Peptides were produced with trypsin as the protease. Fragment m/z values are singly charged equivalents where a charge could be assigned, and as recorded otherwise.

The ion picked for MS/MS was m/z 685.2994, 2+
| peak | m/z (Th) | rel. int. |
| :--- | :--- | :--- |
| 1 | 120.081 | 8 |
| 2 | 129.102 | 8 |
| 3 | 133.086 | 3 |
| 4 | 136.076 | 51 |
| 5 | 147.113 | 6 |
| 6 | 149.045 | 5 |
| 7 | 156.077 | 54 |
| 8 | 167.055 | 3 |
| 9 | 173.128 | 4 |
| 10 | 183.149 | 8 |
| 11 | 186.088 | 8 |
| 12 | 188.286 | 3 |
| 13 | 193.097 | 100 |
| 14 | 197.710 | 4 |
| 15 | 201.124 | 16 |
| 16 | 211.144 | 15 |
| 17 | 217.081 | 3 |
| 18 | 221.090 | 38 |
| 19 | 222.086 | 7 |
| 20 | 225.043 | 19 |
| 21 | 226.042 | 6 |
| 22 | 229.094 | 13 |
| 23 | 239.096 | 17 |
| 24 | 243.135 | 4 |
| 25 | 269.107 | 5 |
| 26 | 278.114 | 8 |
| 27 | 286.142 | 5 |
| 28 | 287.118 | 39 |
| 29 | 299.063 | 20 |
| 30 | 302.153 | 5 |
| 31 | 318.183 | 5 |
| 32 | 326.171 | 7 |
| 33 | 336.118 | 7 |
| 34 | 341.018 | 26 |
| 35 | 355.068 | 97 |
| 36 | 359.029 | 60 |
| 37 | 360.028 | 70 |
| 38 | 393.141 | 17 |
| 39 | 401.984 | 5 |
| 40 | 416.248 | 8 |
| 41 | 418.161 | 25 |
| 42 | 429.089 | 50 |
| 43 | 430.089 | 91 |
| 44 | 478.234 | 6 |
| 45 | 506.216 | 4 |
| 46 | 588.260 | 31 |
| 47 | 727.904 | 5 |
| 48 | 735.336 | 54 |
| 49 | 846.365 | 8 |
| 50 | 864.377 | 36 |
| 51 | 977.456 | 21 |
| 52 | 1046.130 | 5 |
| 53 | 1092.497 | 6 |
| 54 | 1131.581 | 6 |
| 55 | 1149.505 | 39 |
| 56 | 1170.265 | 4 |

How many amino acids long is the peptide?
It contains 12 residues.

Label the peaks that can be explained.
y1 +H 156.08; y2 +M 287.12; y3 +M 418.16; y5 +GL 588.26; y6 +F 735.34; y7 +E 864.38; y8 +L 977.46; y9 +D 1092.50; y10 +G 1149.51; b2 +GY 221.09; b3 +G 278.11; b4 +D 393.14; b5 +L 506.22; y2-H2O 269.11; y7-H2O 846.37; a2 193.10; a5 478.23; int LE 243.14; int GDL 286.14; int GLM 302.15; int FGL 318.18; int YGD 336.12; immonium F 120.08; immonium Y 136.08

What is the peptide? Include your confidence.
#1 GYGDLEFGLMMH [99%]

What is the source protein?
Methenyltetrahydrofolate synthase domain-containing protein (LOC118270291, A0A2H1VFF3, Spodoptera frugiperda), residues 171 to 182 (other genes whose proteins hold it: 2).

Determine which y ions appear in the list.
y1, y2, y3, y5, y6, y7, y8, y9 and y10.

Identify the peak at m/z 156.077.
The ion observed at m/z 156.077 is y1. It represents the last residue (H), charge 1+.